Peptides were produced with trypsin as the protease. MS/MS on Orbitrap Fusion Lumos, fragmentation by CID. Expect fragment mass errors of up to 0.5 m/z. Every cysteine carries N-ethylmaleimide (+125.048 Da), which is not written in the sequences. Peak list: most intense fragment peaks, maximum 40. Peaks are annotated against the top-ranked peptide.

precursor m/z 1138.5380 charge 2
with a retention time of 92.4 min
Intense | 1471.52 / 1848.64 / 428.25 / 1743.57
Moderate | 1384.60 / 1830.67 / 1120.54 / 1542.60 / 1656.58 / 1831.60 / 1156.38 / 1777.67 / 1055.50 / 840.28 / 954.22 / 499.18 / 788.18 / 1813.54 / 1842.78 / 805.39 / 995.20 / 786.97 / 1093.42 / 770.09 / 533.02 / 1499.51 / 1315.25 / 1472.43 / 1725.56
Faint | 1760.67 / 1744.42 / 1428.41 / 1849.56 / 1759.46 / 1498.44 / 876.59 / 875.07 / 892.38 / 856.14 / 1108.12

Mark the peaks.
mz,ion
428.25,y4
499.18,y5 +A
840.28,y7 +CL
954.22,y8 +N
1055.50,y9 +T
1156.38,y10 +T
1384.60,y11 +C
1471.52,y12 +S
1542.60,y13 +A
1656.58,y14 +N
1743.57,y15 +S
1842.78,y16 +V
995.20,y17(2+) +F
533.02,b5
805.39,b8 +SNA
892.38,b9 +S
1120.54,b10 +C
1777.67,b15
1848.64,b16 +A
1725.56,y15-H2O
788.18,b8-NH3
875.07,b9-NH3
1759.46,b15-H2O
1830.67,b16-H2O
1472.43,y12 isotope
1744.42,y15 isotope
1849.56,b16 isotope

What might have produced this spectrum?
GTQFVSNASCTTNCLAPIAK
Assignment confidence: 99%
Alternative assignments: none close